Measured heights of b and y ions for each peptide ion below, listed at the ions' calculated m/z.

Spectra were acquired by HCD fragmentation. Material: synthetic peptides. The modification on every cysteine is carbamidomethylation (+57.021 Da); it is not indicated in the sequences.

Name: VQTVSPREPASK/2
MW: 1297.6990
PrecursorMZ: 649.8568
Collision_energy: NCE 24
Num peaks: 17
147.113 97 y1
228.134 604 b2
234.145 147 y2
329.182 288 b3
402.235 338 y4
428.250 39 b4
515.282 27 b5
536.293 487 y10(2+)
576.804 41 b11(2+)
600.323 407 y11(2+)
784.431 369 y7
871.463 611 y8
897.479 292 b8
970.532 305 y9
1065.569 158 b10
1071.579 999 y10
1152.601 157 b11

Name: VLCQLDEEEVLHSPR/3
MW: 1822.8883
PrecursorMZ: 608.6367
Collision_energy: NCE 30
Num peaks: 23
175.119 54 y1
213.160 334 b2
248.635 50 y4(2+)
272.172 144 y2
305.177 35 y5(2+)
354.711 33 y6(2+)
359.204 312 y3
373.190 148 b3
483.754 81 y8(2+)
496.263 330 y4
548.275 126 y9(2+)
605.789 365 y10(2+)
609.347 915 y5
662.331 566 y11(2+)
708.415 121 y6
726.360 318 y12(2+)
806.375 999 y13(2+)
837.458 114 y7
862.917 235 y14(2+)
966.500 95 y8
1095.543 73 y9
1210.570 97 y10
1323.654 76 y11

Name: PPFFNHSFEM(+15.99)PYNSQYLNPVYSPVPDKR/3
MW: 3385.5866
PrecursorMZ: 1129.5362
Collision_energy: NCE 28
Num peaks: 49
175.119 175 y1
195.113 14 b2
303.214 753 y2
342.181 54 b3
356.211 13 y6(2+)
414.195 13 b7(2+)
481.259 29 y8(2+)
489.250 48 b4
515.294 278 y4
552.251 87 b9(2+)
579.319 237 y10(2+)
603.293 52 b5
614.362 30 y5
625.769 229 b10(2+)
636.341 93 y11(2+)
674.295 41 b11(2+)
692.883 28 y12(2+)
711.415 390 y6
740.352 116 b6
755.827 86 b12(2+)
774.414 32 y13(2+)
798.447 461 y7
812.848 204 b13(2+)
827.383 57 b7
856.364 157 b14(2+)
881.960 14 y15(2+)
920.393 200 b15(2+)
961.510 446 y8
974.452 73 b8
1001.925 177 b16(2+)
1058.467 101 b17(2+)
1060.579 123 y9
1069.039 53 y18(2+)
1103.495 197 b9
1115.489 150 b18(2+)
1142.557 31 y19(2+)
1157.631 999 y10
1213.549 16 b20(2+)
1250.530 362 b10
1271.674 426 y11
1347.583 19 b11
1384.758 188 y12
1510.646 56 b12
1547.822 96 y13
1624.689 36 b13
1675.880 25 y14
1711.721 13 b14
1762.912 17 y15
1876.955 29 y16

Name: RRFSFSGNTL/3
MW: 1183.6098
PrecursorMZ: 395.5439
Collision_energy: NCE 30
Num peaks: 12
132.102 427 y1
157.108 18 b2(2+)
233.150 51 y2
274.159 28 b4(2+)
347.693 69 b5(2+)
391.209 148 b6(2+)
419.720 481 b7(2+)
476.741 999 b8(2+)
491.246 116 y5
527.265 117 b9(2+)
694.378 24 b5
838.432 41 b7

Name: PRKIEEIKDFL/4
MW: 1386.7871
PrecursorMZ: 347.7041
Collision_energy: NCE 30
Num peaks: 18
132.102 523 y1
191.632 153 b3(2+)
248.174 464 b4(2+)
254.161 497 b2
279.170 53 y2
312.695 377 b5(2+)
370.549 490 b9(3+)
377.216 552 b6(2+)
382.256 749 b3
419.571 347 b10(3+)
433.758 540 b7(2+)
495.340 169 b4
497.806 368 b8(2+)
522.292 130 y4
555.319 999 b9(2+)
624.383 297 b5
753.425 860 b6
866.509 430 b7

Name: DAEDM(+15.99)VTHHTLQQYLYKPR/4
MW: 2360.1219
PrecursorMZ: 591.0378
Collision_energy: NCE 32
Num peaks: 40
175.119 53 y1
187.071 881 b2
200.637 8 y3(2+)
272.172 244 y2
282.169 68 y4(2+)
316.114 115 b3
338.711 90 y5(2+)
400.267 238 y3
420.242 96 y6(2+)
431.141 40 b4
482.933 79 y11(3+)
484.272 61 y7(2+)
528.620 71 y12(3+)
548.301 109 y8(2+)
562.302 222 y13(3+)
563.330 999 y4
577.233 19 b10(2+)
578.176 15 b5
595.325 111 y14(3+)
633.775 26 b11(2+)
644.337 205 y15(3+)
655.367 182 y10(2+)
676.414 651 y5
682.679 569 y16(3+)
697.804 141 b12(2+)
723.896 240 y11(2+)
725.693 491 y17(3+)
729.677 20 b18(3+)
749.372 48 y18(3+)
761.833 149 b13(2+)
792.426 138 y12(2+)
839.477 407 y6
842.950 184 y13(2+)
892.484 110 y14(2+)
966.001 14 y15(2+)
967.536 233 y7
1095.595 118 y8
1208.679 21 y9
1309.726 22 y10
1446.785 9 y11

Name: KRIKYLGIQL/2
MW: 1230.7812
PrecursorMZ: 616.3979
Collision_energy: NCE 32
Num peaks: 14
132.102 157 y1
260.160 382 y2
285.203 68 b2
398.287 37 b3
401.769 141 b6(2+)
430.279 261 b7(2+)
486.821 807 b8(2+)
526.382 167 b4
550.851 999 b9(2+)
689.446 164 b5
802.530 350 b6
859.551 482 b7
972.635 759 b8
1100.694 61 b9

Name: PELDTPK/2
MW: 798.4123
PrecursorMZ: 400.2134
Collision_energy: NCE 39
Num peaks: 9
147.113 264 y1
227.103 413 b2
244.166 999 y2
340.187 64 b3
345.213 195 y3
455.214 123 b4
460.240 52 y4
573.324 145 y5
702.367 160 y6

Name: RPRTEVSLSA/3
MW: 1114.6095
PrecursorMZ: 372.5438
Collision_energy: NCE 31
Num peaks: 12
177.087 283 y2
254.161 20 b2
256.159 27 b4(2+)
320.680 446 b5(2+)
370.214 186 b6(2+)
413.730 999 b7(2+)
470.272 150 b8(2+)
513.788 46 b9(2+)
640.353 20 b5
739.421 53 b6
826.453 67 b7
939.537 34 b8